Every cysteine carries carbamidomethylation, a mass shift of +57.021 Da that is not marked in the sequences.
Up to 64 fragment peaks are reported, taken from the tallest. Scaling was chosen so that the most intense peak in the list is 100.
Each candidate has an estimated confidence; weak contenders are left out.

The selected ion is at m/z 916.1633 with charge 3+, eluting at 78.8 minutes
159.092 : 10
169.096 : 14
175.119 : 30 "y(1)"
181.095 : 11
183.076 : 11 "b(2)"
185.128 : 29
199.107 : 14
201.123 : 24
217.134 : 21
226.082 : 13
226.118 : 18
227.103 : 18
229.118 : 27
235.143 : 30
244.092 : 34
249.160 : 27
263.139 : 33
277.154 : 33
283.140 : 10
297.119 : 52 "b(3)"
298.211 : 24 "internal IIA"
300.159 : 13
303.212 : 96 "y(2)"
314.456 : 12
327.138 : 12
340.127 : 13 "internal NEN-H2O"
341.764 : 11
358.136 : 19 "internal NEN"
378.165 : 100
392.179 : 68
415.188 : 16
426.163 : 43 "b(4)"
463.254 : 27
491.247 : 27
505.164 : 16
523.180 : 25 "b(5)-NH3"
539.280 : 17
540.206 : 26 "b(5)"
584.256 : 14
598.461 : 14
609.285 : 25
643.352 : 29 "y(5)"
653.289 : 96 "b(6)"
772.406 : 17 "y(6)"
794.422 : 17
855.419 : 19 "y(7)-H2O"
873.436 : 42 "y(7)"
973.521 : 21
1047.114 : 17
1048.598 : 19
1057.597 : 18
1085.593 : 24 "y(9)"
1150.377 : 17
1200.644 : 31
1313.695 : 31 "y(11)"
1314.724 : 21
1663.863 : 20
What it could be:
1. [Gln->pyro-Glu]-QANENIIIALAGNKLDLVTEQPDKR	0.99
Elemental formula: C119H200N34O40
Calculated monoisotopic mass: 2745.4661 Da
Explained intensity: 39%
Species: Madurella mycetomatis
Precursor neutral mass: 2745.468 Da

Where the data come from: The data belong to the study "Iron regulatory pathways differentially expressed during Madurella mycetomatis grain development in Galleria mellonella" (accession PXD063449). The sample is from Madurella mycetomatis. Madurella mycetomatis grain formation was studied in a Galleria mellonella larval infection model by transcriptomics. Conditions of this sample: strain: MM55; material: mycelia; treatment: iron limitation; time: 7 days; medium: iron-deplete yeast nitrogen base with glucose and glutamine, pH 6.5; extract: SDS lysate, FASP tryptic digest. Proteins were digested with trypsin. The instrument was Q Exactive, and the fragmentation method was HCD.